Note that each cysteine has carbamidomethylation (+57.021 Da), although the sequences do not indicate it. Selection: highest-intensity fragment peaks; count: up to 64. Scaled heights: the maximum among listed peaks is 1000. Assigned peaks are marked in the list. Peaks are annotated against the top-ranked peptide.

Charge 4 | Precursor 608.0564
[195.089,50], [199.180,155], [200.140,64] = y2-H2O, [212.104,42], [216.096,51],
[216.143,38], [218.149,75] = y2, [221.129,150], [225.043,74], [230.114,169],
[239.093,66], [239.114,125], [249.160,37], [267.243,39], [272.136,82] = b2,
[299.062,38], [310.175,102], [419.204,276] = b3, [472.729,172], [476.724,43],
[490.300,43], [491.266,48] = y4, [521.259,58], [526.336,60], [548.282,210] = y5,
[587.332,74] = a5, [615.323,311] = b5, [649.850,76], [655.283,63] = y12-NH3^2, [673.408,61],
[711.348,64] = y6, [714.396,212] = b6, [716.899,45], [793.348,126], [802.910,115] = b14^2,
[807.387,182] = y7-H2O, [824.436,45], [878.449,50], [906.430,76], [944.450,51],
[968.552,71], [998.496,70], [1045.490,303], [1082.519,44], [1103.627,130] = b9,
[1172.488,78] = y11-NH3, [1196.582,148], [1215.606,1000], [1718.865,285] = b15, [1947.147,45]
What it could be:
1. DRFPVVYLLHGYSGNYGSWAK - 99%
Calculated mass: 2428.1964 Da
Precursor mass error: +0.0 ppm
Bonds covered: 10 of 20
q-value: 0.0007
Protein match: S-formylglutathione hydrolase FrmB (SAMN05444388_102370, A0A1M5J3D3)
Location: 51-71

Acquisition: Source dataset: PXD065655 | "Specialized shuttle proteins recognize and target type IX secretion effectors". Organism(s): Flavobacterium johnsoniae. Experimental condition: strain: CJ1827 (streptomycin-resistant derivative of ATCC 17061); material: cell lysate; medium: Casitone Yeast Extract (CYE); extract: anti-GFP co-immunoprecipitation after DSSO cross-linking. The digestion used trypsin. Spectra were acquired on Q Exactive Plus. Note that fragments of known charge are reported as if singly charged.